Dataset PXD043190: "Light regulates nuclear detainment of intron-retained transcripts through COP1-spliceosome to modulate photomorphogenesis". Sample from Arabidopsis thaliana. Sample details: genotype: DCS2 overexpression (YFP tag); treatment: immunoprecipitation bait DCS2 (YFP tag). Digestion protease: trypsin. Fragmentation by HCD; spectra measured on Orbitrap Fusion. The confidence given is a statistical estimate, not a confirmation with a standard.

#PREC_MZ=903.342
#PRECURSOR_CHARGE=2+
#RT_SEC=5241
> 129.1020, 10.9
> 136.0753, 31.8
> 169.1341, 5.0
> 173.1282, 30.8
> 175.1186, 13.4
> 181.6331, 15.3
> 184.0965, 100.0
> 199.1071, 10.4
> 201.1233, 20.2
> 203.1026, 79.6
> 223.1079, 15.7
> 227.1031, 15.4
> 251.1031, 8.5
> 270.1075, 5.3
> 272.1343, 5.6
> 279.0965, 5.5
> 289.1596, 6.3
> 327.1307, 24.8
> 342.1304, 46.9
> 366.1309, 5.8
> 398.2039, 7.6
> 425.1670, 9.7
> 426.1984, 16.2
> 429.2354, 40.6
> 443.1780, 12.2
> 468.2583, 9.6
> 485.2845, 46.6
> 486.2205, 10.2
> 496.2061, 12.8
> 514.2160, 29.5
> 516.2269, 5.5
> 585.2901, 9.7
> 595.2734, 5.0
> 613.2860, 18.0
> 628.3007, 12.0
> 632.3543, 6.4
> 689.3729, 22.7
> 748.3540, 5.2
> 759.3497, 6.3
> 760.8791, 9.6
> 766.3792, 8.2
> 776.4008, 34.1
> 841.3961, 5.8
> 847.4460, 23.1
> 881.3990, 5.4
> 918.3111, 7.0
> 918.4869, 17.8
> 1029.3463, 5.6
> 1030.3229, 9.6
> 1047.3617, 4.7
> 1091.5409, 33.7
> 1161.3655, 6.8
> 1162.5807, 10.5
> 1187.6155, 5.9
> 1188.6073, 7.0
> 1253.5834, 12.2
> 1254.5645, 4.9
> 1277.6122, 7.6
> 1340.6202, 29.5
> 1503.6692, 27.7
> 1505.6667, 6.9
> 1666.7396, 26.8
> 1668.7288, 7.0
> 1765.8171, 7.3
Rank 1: DEEEDNWEMPGGDVPS [0.90]
Molecular formula: C74H104N18O33S | Monoisotopic mass: 1804.6734 Da | Explained intensity: 12% | Bond coverage: 4 of 15 | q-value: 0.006 | Measured neutral mass: 1804.669 Da | Stretches of unproven order: D1-W7, P10-V14, P15-S16
Fragment matches:
203.1026: y2
628.3007: y7
1030.3229: b8-NH3
918.3111: b7
1161.3655: b9-NH3
1029.3463: b8-H2O
1047.3617: b8